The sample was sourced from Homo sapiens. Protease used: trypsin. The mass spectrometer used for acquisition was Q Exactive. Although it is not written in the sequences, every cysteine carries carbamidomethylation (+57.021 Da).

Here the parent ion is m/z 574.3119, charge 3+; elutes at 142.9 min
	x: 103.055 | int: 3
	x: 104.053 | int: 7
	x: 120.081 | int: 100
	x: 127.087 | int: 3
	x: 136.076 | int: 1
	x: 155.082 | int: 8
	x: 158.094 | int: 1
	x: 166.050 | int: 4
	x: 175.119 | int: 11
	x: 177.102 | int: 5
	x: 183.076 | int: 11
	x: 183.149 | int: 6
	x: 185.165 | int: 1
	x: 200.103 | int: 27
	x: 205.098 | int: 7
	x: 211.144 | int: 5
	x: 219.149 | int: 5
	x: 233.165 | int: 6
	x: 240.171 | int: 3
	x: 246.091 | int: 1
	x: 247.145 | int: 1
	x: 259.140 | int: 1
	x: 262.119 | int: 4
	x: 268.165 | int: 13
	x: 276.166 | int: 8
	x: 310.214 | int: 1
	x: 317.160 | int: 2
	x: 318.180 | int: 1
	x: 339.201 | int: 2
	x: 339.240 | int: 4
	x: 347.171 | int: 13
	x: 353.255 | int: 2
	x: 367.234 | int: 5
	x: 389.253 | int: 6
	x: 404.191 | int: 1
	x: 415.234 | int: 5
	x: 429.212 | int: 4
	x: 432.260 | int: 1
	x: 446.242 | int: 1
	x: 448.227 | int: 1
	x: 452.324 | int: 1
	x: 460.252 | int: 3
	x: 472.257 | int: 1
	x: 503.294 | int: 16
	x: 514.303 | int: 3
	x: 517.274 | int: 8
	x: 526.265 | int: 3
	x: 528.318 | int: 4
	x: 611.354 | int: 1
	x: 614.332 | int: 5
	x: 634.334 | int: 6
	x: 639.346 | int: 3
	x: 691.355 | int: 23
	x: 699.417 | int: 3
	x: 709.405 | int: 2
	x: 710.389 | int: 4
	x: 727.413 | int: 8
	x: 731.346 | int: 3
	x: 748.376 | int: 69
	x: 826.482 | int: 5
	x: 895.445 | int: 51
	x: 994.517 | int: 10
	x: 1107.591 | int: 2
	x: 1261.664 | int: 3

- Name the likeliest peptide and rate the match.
  * AQFIGPLVFGGMNLTR (near certain)

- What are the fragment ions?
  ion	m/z
Imm-M	104.053
Imm-F	120.081
internal-GP-CO	127.087
internal-GP	155.082
y1-NH3	158.094
y1	175.119
internal-FG-CO	177.102
b2-NH3	183.076
internal-PL-CO	183.149
b2	200.103
internal-FG	205.098
internal-PL	211.144
internal-VF-CO	219.149
internal-MN	246.091
internal-VF	247.145
y2-NH3	259.140
internal-FGG	262.119
internal-IGP	268.165
y2	276.166
internal-PLV	310.214
internal-FIG	318.180
b3	347.171
internal-GPLV	367.234
y3	389.253
internal-FIGP	415.234
a4	432.260
internal-QFIG	446.242
y8++	448.227
b4	460.252
y4	503.294
internal-PLVFG	514.303
b5	517.274
b6	614.332
y5	634.334
y6	691.355
a7	699.417
b7-H2O	709.405
b7-NH3	710.389
b7	727.413
y7-NH3	731.346
y7	748.376
b8	826.482
y8	895.445
y9	994.517
y10	1107.591
y12	1261.664

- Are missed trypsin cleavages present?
  Zero.

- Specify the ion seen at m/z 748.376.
  Ion y7 is the peak at m/z 748.376: the last 7 residues (GGMNLTR), charge 1+.